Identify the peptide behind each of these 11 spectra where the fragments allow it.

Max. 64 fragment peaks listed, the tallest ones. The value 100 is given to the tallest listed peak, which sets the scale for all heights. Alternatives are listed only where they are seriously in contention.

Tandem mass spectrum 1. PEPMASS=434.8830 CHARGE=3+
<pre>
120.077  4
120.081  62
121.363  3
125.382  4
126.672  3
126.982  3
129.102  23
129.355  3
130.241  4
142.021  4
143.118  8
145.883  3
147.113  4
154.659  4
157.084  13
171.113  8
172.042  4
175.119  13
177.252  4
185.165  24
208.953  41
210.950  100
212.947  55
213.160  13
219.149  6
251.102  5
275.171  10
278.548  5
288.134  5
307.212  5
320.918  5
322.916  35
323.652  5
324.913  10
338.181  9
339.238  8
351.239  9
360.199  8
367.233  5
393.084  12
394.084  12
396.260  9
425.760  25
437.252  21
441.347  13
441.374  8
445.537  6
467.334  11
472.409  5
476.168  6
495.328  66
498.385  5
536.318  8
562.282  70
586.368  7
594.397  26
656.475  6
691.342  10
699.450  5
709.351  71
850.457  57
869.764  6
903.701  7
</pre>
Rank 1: unassigned

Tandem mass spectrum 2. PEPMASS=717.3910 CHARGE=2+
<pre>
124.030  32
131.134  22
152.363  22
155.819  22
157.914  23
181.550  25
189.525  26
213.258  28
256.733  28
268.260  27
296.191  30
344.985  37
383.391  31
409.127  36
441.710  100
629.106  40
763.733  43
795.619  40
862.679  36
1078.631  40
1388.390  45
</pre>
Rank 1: none found

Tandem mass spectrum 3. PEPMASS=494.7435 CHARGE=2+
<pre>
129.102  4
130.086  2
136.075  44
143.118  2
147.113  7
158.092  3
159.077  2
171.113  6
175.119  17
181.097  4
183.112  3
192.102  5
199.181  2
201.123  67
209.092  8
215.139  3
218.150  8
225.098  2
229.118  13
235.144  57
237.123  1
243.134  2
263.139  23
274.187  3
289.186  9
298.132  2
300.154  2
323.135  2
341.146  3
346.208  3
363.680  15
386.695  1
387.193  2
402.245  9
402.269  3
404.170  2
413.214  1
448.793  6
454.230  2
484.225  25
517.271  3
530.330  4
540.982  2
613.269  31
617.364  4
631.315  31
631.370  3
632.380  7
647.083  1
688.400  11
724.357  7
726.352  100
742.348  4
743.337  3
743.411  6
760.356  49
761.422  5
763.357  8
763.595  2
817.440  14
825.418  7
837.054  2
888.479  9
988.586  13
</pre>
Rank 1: YVLEGHDR (confidence 0.60) or none of these (confidence 0.40)
Assigned peaks: y1+ at 175.119, y4+ at 484.225, y5+ at 613.269, y6+ at 726.352, y6++ at 363.680, y7+ at 825.418, y7++ at 413.214, b2+ at 263.139, y1-NH3+ at 158.092, y5-H2O++ at 298.132, a2+ at 235.144, internal-LE-CO at 215.139, internal-LE at 243.134, internal-LEG at 300.154, imm. Y at 136.075

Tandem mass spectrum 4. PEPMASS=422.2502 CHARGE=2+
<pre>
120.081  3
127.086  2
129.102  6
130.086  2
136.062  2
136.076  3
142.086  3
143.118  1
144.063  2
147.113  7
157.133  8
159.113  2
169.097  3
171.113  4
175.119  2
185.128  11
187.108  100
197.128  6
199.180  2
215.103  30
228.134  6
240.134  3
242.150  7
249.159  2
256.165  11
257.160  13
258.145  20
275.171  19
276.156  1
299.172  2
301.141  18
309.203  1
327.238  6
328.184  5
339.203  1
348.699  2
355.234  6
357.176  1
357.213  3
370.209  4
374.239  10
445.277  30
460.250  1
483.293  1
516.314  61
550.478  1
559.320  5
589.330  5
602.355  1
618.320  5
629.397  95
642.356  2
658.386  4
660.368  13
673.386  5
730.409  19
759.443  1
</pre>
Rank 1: LGADIVQK (confidence 0.95)
Modifications: none
Theoretical neutral mass: 842.4862 Da
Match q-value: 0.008
Order not fixed by the main ion series: none
Assigned peaks: y1+ at 147.113, y2+ at 275.171, y3+ at 374.239, y5+ at 602.355, y6+ at 673.386, y7+ at 730.409, b2+ at 171.113, b3+ at 242.150, b4+ at 357.176, y1-H2O+ at 129.102, y1-NH3+ at 130.086, y2-H2O+ at 257.160, y2-NH3+ at 258.145, y3-NH3+ at 357.213, a2+ at 143.118
Probably mixed in: DVIAAVQK [z=2] - b2+ at 215.103, b3+ at 328.184, y4+ at 445.277, y5+ at 516.314, y6+ at 629.397

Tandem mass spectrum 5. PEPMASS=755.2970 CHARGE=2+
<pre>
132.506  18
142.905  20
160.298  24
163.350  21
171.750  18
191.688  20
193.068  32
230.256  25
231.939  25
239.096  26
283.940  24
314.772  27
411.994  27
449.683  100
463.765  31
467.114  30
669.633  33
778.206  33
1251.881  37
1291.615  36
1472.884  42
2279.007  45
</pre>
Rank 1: no reliable match

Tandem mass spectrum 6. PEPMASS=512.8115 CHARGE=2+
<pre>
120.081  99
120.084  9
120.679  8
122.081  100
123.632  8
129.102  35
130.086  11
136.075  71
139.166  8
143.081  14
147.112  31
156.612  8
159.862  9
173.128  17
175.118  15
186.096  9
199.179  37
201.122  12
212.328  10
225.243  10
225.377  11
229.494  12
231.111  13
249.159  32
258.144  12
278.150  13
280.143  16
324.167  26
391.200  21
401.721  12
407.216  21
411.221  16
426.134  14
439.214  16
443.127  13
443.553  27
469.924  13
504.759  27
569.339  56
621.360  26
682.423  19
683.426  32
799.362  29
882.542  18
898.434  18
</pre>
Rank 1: AASILSHVVK (confidence 0.75) or none of these (confidence 0.25)
Assigned peaks: y1+ at 147.112, y5+ at 569.339, y6+ at 682.423, y8+ at 882.542, b2+ at 143.081, y1-H2O+ at 129.102, y1-NH3+ at 130.086

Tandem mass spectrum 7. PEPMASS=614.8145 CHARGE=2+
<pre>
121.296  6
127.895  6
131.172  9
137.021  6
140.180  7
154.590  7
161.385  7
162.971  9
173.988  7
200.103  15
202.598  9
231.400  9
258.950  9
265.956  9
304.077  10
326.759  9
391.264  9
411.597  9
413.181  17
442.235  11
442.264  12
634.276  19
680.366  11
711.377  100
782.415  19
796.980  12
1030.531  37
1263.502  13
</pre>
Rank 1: none found

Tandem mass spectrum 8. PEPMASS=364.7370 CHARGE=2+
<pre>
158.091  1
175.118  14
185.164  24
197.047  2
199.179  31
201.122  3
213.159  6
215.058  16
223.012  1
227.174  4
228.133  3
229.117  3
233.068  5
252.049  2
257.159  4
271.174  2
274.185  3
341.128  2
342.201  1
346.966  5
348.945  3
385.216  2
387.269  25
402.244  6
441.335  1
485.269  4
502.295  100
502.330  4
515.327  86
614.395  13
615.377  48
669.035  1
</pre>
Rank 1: unknown

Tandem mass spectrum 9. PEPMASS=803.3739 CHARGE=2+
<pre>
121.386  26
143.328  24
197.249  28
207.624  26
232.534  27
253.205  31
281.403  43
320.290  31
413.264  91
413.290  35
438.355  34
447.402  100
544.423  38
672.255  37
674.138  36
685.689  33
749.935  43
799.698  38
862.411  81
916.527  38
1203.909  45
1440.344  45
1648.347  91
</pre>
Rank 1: unknown

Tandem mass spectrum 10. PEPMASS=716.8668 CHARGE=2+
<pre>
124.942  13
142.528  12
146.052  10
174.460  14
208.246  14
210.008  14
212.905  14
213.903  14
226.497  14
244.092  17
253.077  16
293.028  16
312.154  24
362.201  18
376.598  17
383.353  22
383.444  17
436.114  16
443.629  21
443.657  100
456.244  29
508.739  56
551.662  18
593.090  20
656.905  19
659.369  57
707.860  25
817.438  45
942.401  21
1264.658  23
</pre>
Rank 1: QSIAESSAPSITNK (confidence 0.60) or none of these (confidence 0.40)
Assigned peaks: y3+ at 362.201, y6+ at 659.369, y8+ at 817.438, y10-NH3++ at 508.739, b3-NH3+ at 312.154, precursor-H2O++ at 707.860

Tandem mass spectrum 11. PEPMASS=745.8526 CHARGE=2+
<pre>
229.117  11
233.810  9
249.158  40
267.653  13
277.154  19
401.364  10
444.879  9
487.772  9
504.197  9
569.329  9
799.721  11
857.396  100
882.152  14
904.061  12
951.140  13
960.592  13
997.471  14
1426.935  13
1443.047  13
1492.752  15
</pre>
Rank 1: YIVEEPPQDADSK (confidence 0.55) or none of these (confidence 0.45)
Assigned peaks: y8+ at 857.396, b2+ at 277.154, a2+ at 249.158, internal-VE at 229.117

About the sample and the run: Taxonomy: Arabidopsis thaliana. Protein cleavage by trypsin. Acquisition instrument: Q Exactive. The software merged each recognised isotope cluster into one peak at charge 1.